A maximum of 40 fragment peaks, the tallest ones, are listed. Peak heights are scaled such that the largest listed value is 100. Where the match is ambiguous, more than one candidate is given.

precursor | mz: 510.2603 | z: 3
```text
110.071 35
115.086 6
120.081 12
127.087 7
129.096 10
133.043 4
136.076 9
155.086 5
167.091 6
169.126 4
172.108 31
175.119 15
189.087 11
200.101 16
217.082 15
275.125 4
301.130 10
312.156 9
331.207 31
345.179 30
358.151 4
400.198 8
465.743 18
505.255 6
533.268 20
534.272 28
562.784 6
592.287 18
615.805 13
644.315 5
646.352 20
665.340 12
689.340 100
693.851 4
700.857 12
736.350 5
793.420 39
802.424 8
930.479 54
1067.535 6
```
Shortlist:
1. [+57.0215]-AAVYHHFISDGVR [probable, 85%]
Modifications: carbamidomethylation on the N-terminus
Molecular formula: C69H101N21O19
Calculated monoisotopic mass: 1527.7583 Da
Mass error: +0.5 ppm
Explained intensity: 60%
Bonds covered: 10 of 12
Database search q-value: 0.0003
Protein match: Complement C3 (C3, P01024)
Taxon: Homo sapiens
Residues whose order the peaks leave open: S9-D10, G11-V12
Fragment ions: y8 930.48, y7 793.42, immonium H 110.07, a2 172.11, y3 331.21, y9++ 534.27, y6 646.35, y5 533.27, y8++ 465.74, b2 200.10, y1 175.12, y10++ 615.81, immonium F 120.08, y12++ 700.86, y11++ 665.34, int. YH 301.13, immonium Y 136.08, int. VYH 400.20, y9 1067.54, b6 736.35, int. HH 275.13

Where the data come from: The sample was sourced from Homo sapiens. Recorded for this sample: material: amniotic fluid. The proteins had been digested by trypsin. MS instrument: Orbitrap Exploris 480.